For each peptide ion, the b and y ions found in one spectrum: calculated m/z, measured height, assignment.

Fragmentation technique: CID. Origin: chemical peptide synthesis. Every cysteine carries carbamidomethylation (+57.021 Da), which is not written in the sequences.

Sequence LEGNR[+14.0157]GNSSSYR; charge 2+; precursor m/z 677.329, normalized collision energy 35
243.134/10 b2
321.172/20 b6^2+
338.182/20 y2
425.214/20 y3
512.246/40 y4
556.266/1000 y10^2+
584.315/50 b5
599.278/40 y5
620.787/20 y11^2+
641.337/40 b6
713.321/30 y6
755.379/30 b7
770.343/250 y7
842.411/20 b8
929.444/20 b9
1016.476/60 b10
1179.539/110 b11

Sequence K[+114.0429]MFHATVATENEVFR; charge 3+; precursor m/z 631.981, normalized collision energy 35
211.132/10 y3^2+
261.131/230 b3^2+
322.187/240 y2
329.660/70 b4^2+
332.674/30 y5^2+
365.179/90 b5^2+
374.186/120 b2
397.196/50 y6^2+
415.703/450 b6^2+
421.256/350 y3
447.719/310 y7^2+
465.237/580 b7^2+
483.238/180 y8^2+
500.755/1000 b8^2+
521.254/60 b3
532.772/90 y9^2+
550.298/310 y4
551.279/790 b9^2+
583.296/50 y10^2+
615.800/770 b10^2+
658.313/100 b4
664.341/860 y5
672.822/170 b11^2+
687.344/70 y12^2+
729.350/120 b5
737.343/380 b12^2+
760.878/150 y13^2+
786.877/380 b13^2+
793.384/480 y6
826.398/30 y14^2+
830.398/140 b6
860.412/310 b14^2+
894.432/560 y7
929.466/270 b7
965.469/320 y8
1000.503/170 b8
1064.537/50 y9
1101.551/20 b9
1230.594/20 b10

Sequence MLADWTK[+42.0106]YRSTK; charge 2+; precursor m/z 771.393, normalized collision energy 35
245.132/140 b2
248.160/20 y2
316.169/80 b3
335.193/110 y3
412.735/30 y6^2+
431.196/310 b4
444.718/10 b7^2+
463.259/40 y7^2+
491.294/290 y4
526.250/100 b8^2+
556.298/960 y8^2+
604.300/40 b9^2+
613.812/440 y9^2+
617.275/100 b5
647.816/30 b10^2+
649.330/760 y10^2+
654.357/590 y5
698.340/100 b11^2+
705.872/1000 y11^2+
718.323/420 b6
824.462/500 y6
888.428/40 b7
925.510/770 y7
1051.492/40 b8
1111.589/870 y8
1207.593/220 b9
1226.616/280 y9
1294.625/100 b10
1297.654/360 y10
1395.673/190 b11
1410.738/10 y11

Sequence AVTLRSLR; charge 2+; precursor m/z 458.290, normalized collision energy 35
171.113/276 b2
175.119/672 y1
266.172/17 y4^2+
271.176/17 b5^2+
272.160/190 b3
288.203/190 y2
314.692/52 b6^2+
322.714/155 y5^2+
371.235/86 b7^2+
373.238/948 y6^2+
375.235/466 y3
385.245/69 b4
422.772/138 y7^2+
531.336/276 y4
541.346/207 b5
628.378/328 b6
644.420/86 y5
741.462/1000 b7
745.468/328 y6

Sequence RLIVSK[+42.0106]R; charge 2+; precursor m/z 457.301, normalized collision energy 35
175.119/390 y1
241.676/110 b4^2+
270.192/90 b2
285.192/60 b5^2+
322.708/20 y5^2+
345.224/80 y2
370.245/40 b6^2+
379.250/30 y6^2+
383.277/290 b3
432.257/170 y3
482.345/540 b4
531.325/330 y4
569.377/360 b5
644.409/650 y5
739.482/700 b6
757.493/1000 y6

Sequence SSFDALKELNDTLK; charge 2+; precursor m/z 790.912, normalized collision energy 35
260.197/70 y2
322.140/10 b3
361.245/230 y3
375.195/80 b7^2+
416.724/40 y7^2+
437.167/90 b4
439.716/40 b8^2+
476.271/100 y4
480.772/60 y8^2+
496.258/70 b9^2+
508.204/160 b5
537.314/100 y9^2+
553.280/50 b10^2+
572.832/210 y10^2+
590.314/300 y5
610.793/90 b11^2+
621.288/260 b6
630.346/170 y11^2+
661.317/170 b12^2+
703.398/540 y6
703.880/440 y12^2+
717.859/140 b13^2+
747.396/260 y13^2+
749.383/90 b7
832.441/860 y7
878.425/290 b8
960.536/1000 y8
991.509/170 b9
1073.620/420 y9
1105.552/110 b10
1144.657/170 y10
1220.579/280 b11
1259.684/70 y11
1321.627/80 b12
1406.753/20 y12
1434.711/180 b13

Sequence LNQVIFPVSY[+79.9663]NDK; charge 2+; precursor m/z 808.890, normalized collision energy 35
228.134/10 b2
356.193/70 b3
376.183/10 y3
451.686/10 y7^2+
455.261/180 b4
525.221/10 y8^2+
568.345/250 b5
619.212/40 y4
631.297/20 y10^2+
695.326/260 y11^2+
706.244/120 y5
715.414/230 b6
752.348/70 y12^2+
902.366/630 y7
911.535/60 b8
998.567/20 b9
1049.434/1000 y8
1162.518/430 y9
1241.597/20 b10
1261.586/120 y10
1355.640/10 b11
1389.645/20 y11
1470.667/20 b12

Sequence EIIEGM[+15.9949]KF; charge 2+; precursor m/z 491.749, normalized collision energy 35
166.086/140 y1
243.134/380 b2
249.623/20 y4^2+
294.181/270 y2
356.218/50 b3
370.686/660 y6^2+
409.210/50 b7^2+
441.217/80 y3
498.238/660 y4
542.282/10 b5
627.281/1000 y5
689.317/30 b6
740.365/440 y6
817.412/60 b7

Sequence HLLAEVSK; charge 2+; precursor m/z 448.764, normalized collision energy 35
147.113/30 y1
234.145/100 y2
251.150/570 b2
333.213/130 y3
364.234/50 b3
435.271/20 b4
462.256/10 y4
533.293/150 y5
564.314/150 b5
646.377/1000 y6
663.382/120 b6
750.414/90 b7
759.461/310 y7

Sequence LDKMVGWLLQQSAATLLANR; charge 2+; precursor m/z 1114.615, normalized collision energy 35
357.213/34 b3
360.199/103 y3
473.283/190 y4
488.254/155 b4
586.367/172 y5
587.322/328 b5
592.828/17 b10^2+
643.365/34 y12^2+
644.344/86 b6
687.415/379 y6
699.907/86 y13^2+
735.892/17 b13^2+
758.452/328 y7
792.946/52 y14^2+
821.935/52 b15^2+
829.489/379 y8
830.423/448 b7
870.991/86 y16^2+
878.477/69 b16^2+
916.521/655 y9
935.019/69 b17^2+
936.512/69 y17^2+
943.507/500 b8
970.537/224 b18^2+
1000.559/983 y18^2+
1027.559/155 b19^2+
1044.580/689 y10
1056.591/466 b9
1058.073/552 y19^2+
1172.638/845 y11
1184.650/276 b10
1285.722/1000 y12
1312.708/276 b11
1398.806/724 y13
1399.740/672 b12
1470.777/138 b13
1541.814/172 b14
1584.886/276 y14
1641.907/759 y15
1642.862/931 b15
1740.976/190 y16
1755.946/207 b16
1869.030/172 b17
1872.016/86 y17
1940.067/69 b18

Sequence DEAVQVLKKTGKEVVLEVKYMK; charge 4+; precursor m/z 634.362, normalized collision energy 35
245.077/140 b2
316.114/70 b3
334.694/70 y5^2+
390.556/20 b11^3+
399.215/10 y6^2+
415.182/20 b4
433.254/10 b12^3+
441.217/70 y3
442.248/20 b8^2+
455.757/40 y7^2+
476.268/10 b13^3+
505.291/20 y8^2+
506.295/20 b9^2+
508.622/30 y13^3+
509.291/20 b14^3+
542.314/30 b15^3+
543.241/10 b5
551.320/50 y14^3+
554.825/10 y9^2+
556.819/40 b10^2+
569.312/70 y4
580.008/60 b16^3+
585.330/30 b11^2+
594.018/40 y15^3+
619.347/60 y10^2+
623.023/60 b17^3+
642.309/20 b6
649.377/30 b12^2+
656.045/30 b18^3+
664.736/10 y17^3+
668.380/80 y5
683.394/30 y11^2+
698.744/20 b19^3+
707.422/270 y18^3+
711.905/70 y12^2+
713.899/10 b13^2+
740.445/420 y19^3+
755.393/40 b7
762.429/90 y13^2+
763.433/60 b14^2+
764.124/1000 y20^3+
797.423/210 y6
807.138/20 y21^3+
812.967/110 b15^2+
826.476/60 y14^2+
869.509/40 b16^2+
890.524/20 y15^2+
910.507/90 y7
934.030/160 b17^2+
983.565/60 b18^2+
996.600/30 y17^2+
1009.575/20 y8
1011.583/20 b9
1047.612/10 b19^2+